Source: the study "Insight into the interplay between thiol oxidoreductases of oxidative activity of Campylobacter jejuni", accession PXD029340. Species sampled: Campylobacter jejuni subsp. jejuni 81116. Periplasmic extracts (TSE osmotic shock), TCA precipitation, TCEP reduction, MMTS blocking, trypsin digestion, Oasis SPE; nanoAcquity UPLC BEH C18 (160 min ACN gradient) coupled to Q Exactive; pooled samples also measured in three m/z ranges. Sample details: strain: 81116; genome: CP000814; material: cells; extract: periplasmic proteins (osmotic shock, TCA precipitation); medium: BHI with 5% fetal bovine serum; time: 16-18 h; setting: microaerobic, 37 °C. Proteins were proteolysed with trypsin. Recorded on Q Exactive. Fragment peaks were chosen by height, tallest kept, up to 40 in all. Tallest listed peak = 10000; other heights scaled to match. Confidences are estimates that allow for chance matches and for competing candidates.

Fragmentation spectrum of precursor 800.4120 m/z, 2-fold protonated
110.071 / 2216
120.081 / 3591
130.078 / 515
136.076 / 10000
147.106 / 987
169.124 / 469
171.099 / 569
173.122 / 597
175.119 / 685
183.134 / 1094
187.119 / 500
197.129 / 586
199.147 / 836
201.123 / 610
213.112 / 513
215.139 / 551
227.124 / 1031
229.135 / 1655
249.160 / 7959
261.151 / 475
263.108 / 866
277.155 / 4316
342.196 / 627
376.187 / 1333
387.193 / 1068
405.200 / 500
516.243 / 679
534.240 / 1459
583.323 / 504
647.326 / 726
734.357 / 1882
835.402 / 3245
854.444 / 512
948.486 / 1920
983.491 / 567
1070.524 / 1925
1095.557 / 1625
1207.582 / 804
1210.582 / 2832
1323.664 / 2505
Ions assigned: 120.08 -> F immonium, 136.08 -> Y immonium, 197.13 -> LT-H2O internal, 201.12 -> SI internal, 215.14 -> LT internal, 249.16 -> a2, 277.16 -> b2, 376.19 -> LDF internal, 387.19 -> y3-H2O, 405.20 -> y3, 534.24 -> y4, 647.33 -> y5, 734.36 -> y6, 835.40 -> y7, 948.49 -> y8, 1095.56 -> y9, 1210.58 -> y10, 1323.66 -> y11
Proposed peptide: YLLDFLTSIEEEK, firm
Formula: C74H114N14O25
Monoisotopic mass: 1598.8080 Da
Mass error: +0.9 ppm
Intensity explained: 71%
Measured neutral mass: 1598.809 Da
Order not fixed by the main ion series: Y1-L2, E11-K13